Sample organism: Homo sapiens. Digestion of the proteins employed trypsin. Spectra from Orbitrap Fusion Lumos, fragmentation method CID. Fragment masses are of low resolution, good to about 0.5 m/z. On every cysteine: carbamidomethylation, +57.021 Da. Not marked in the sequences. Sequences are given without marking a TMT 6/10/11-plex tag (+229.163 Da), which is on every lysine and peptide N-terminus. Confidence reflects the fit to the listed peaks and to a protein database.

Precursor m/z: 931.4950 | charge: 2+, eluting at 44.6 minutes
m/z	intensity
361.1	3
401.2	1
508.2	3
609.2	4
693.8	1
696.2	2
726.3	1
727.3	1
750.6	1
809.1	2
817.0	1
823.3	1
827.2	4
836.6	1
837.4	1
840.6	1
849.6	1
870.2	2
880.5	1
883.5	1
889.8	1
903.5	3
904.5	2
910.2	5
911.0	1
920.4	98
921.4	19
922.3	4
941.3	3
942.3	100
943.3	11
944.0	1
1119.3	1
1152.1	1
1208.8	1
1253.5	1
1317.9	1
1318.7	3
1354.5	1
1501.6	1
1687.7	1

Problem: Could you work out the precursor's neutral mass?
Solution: In daltons, 1860.975, from (m/z − 1.00728) × 2.

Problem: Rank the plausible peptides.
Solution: MFTSMDPPPVELIR
Probability: 0.99

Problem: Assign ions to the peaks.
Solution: 361.1 b1, 508.2 b2, 609.2 b3, 696.2 b4, 827.2 b5, 903.5 y8-17, 904.5 y8-17+i, 920.4 y8, 921.4 y8+i, 942.3 b6, 943.3 b6+i, 1687.7 b13

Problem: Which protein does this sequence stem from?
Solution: Negative elongation factor C/D (NELFCD, Q8IXH7), residues 316 to 329.

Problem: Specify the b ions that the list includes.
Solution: b1, b2, b3, b4, b5, b6 and b13.

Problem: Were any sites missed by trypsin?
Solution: No missed sites.